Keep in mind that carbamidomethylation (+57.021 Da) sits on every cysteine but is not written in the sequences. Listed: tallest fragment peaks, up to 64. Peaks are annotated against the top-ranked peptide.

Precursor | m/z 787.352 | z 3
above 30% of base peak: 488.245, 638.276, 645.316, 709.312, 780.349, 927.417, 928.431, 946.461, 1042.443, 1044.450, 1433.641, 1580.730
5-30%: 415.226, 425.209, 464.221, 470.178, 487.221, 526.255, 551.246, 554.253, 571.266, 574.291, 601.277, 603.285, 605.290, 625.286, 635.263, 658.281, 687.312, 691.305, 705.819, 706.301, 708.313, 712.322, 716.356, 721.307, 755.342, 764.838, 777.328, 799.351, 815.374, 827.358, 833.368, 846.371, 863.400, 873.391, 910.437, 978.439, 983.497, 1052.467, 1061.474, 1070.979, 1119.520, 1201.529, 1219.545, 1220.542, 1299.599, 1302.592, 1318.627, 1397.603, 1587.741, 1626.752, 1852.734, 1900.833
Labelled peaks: y5 at 551.246, y6 +S at 638.276, y7 +A at 709.312, y8 +A at 780.349, y9 +F at 927.417, y9++ at 464.221, y10 +D at 1042.443, y11++ +V at 571.266, y13 +GT at 1299.599, b9 at 833.368, b10 +I at 946.461, b11 +N[Deamidated] at 1061.474, b13 +GT at 1219.545, b14 +V at 1318.627, b15 +D at 1433.641, b16 +F at 1580.730, y7-CH4SO at 645.316, y7-H2O at 691.305, y8-CH4SO at 716.356, y10-CH4SO at 978.439, y14-NH3 at 1397.603, y15-H2O++ at 755.342, y18-NH3 at 1900.833, y21-H2O++ at 1070.979, b6-H2O at 425.209, b7-NH3 at 554.253, b9-H2O at 815.374, b10-H2O at 928.431, b11-NH3 at 1044.450, b13-H2O at 1201.529, b13 13C at 1220.542
Potential peptides:
1. GSGAGIQDFIN[Deamidated]GTVDFAASDAAM[Oxidation]K	90%
Mods: deamidation on N11 and oxidation on M23
Calculated mass: 2359.0638 Da
Explained intensity: 65%
Backbone bonds with an ion: 10 of 23
Precursor neutral mass: 2359.034 Da
Order not shown by the fragments: G1-F9, G12-T13, D20-K24

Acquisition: The digestion used trypsin. Run on timsTOF Pro.